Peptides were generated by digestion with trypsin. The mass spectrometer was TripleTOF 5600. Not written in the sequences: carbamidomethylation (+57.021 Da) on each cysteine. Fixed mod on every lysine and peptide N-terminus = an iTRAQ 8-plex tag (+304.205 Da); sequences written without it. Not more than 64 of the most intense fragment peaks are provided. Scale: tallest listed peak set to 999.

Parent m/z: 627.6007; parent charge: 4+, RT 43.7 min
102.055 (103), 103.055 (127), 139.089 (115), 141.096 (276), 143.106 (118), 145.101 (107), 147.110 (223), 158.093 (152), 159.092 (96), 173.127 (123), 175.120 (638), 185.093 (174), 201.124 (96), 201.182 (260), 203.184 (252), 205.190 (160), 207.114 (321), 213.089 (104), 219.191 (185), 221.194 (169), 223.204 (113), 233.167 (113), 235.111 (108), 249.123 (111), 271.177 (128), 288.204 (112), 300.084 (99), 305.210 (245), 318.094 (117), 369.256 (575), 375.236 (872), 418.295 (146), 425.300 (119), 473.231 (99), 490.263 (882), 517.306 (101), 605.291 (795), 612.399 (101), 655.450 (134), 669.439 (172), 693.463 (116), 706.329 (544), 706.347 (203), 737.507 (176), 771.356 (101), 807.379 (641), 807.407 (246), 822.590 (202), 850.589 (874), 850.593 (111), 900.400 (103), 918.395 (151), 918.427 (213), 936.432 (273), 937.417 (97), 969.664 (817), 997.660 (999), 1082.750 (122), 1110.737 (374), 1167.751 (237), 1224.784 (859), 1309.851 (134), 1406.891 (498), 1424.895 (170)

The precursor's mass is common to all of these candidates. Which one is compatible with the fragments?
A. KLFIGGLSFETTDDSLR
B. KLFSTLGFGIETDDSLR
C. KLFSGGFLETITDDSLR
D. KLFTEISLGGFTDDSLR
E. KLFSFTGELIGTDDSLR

It is A, KLFIGGLSFETTDDSLR. The matched b and y ions number 17 for A, 10 for B, 10 for C, 10 for D and 10 for E.

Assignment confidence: very strong
What each peak is: imm E (102.06), y_1-NH3+ (158.09), int LS-CO (173.13), y_1+ (175.12), int LS (201.12), y_2-NH3+ (271.18), y_2+ (288.20), whole tag (305.21), int DDS (318.09), b_1++ (369.26), y_3+ (375.24), y_4-NH3+ (473.23), y_4+ (490.26), y_5+ (605.29), b_7++ (669.44), y_6+ (706.33), b_1+ (737.51), y_7+ (807.38), a_2+ (822.59), b_2+ (850.59), y_8-H2O+ (918.43), y_8+ (936.43), a_3+ (969.66), b_3+ (997.66), a_4+ (1082.75), b_4+ (1110.74), b_5+ (1167.75), b_6+ (1224.78), b_8-H2O+ (1406.89), b_8+ (1424.90)